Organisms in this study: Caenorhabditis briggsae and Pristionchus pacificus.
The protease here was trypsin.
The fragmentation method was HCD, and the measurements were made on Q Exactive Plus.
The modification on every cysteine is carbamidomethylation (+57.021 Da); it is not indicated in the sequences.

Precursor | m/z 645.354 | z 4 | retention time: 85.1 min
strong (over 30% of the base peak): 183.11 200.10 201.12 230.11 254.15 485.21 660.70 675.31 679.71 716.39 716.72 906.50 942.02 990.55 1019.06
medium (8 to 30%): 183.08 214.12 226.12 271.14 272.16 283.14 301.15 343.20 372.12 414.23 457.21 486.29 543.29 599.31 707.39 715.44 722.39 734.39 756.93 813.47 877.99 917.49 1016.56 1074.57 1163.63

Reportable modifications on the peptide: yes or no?
No modification to report.

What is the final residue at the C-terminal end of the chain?
Lysine, i.e. K.

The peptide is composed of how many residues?
25 residues.

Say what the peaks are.
m/z 486.29: y4
m/z 715.44: y6
m/z 917.49: y8
m/z 1016.56: y9
m/z 1163.63: y10
m/z 707.39: y12 2+
m/z 756.93: y13 2+
m/z 813.47: y14 2+
m/z 877.99: y15 2+
m/z 906.50: y16 2+
m/z 942.02: y17 2+
m/z 990.55: y18 2+
m/z 660.70: y18 3+
m/z 1019.06: y19 2+
m/z 679.71: y19 3+
m/z 722.39: y20 3+
m/z 201.12: b2
m/z 272.16: b3
m/z 343.20: b4
m/z 414.23: b5
m/z 599.31: b7
m/z 1074.57: y20-NH3 2+
m/z 183.11: b2-H2O
m/z 254.15: b3-H2O
m/z 200.10: internal AQ
m/z 214.12: internal AAA
m/z 226.12: internal GPA
m/z 230.11: internal SAA
m/z 271.14: internal AAQ
m/z 283.14: internal QGP
m/z 301.15: internal SAAA

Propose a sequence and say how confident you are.
LSAAAQGPAGEIVHIFVSDKTPLEK, 99%